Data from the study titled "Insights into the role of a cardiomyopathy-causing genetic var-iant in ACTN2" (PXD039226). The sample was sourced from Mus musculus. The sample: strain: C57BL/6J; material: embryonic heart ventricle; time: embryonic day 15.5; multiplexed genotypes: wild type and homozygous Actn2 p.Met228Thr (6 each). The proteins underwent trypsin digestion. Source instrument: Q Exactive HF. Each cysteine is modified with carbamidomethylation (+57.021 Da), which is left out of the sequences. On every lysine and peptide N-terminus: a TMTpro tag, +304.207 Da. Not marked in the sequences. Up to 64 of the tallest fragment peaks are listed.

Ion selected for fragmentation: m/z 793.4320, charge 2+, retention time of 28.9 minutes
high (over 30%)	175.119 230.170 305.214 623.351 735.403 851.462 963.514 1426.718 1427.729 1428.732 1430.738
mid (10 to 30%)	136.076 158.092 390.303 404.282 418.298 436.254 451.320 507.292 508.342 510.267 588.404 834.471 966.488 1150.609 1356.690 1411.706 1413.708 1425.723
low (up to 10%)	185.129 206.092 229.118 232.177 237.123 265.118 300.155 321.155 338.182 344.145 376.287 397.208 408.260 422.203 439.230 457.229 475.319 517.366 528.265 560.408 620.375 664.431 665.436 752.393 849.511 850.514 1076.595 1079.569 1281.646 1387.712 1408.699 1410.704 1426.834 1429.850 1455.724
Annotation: 175.119 y1 +R, 338.182 y2 +Y, 439.230 y3 +T, 510.267 y4 +A, 623.351 y5 +I, 752.393 y6 +E, 851.462 y7 +V, 966.488 y8 +D, 1079.569 y9 +L, 1150.609 y10 +A, 436.254 b1 +M, 507.292 b2 +A, 620.375 b3 +L, 735.403 b4 +D, 834.471 b5 +V, 963.514 b6 +E, 1076.595 b7 +I, 158.092 y1-NH3, 321.155 y2-NH3, 422.203 y3-NH3, 408.260 a1, 185.129 internal AL, 229.118 internal LD, 237.123 internal TY-CO, 265.118 internal TY, 300.155 internal ALD, 344.145 internal DVE, 457.229 internal LDVE, 136.076 Y immonium, 305.214 whole tag
Candidate: MALDVEIATYR (99%)
Modifications: only the fixed ones
Monoisotopic mass: 1584.8506 Da
Precursor error: -0.7 ppm
Intensity explained: 51%
Backbone bonds with an ion: 10 of 10
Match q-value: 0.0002
From protein: Desmin (Des, P31001)
Neutral mass: 1584.849 Da